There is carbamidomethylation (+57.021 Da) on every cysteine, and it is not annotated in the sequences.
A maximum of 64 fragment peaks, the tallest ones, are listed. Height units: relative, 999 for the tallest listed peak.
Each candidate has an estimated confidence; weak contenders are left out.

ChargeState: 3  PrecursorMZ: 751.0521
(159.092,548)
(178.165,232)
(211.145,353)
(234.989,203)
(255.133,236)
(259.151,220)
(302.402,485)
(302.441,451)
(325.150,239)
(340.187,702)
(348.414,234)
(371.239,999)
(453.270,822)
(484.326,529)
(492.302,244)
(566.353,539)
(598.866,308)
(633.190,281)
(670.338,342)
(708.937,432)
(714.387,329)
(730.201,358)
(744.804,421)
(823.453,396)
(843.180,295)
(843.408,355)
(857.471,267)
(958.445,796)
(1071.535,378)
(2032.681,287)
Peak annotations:
y3: 371.239
y4: 484.326
y7: 843.408
y8: 958.445
y9: 1071.535
b2: 211.145
b3: 340.187
b4: 453.270
b5: 566.353
b7: 823.453
Suggested sequence: (+26.02)-ALEILQEEDLIDEDDIPVR (prob. 90%)
Mods: an acetaldehyde adduct on the N-terminus; Mass error: +3.4 ppm; Matched intensity: 48%; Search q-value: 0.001; Measured neutral mass: 2250.134 Da

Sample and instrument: The sample comes from Homo sapiens. Digestion was done with trypsin. Fragmentation: HCD; instrument: Q Exactive HF-X.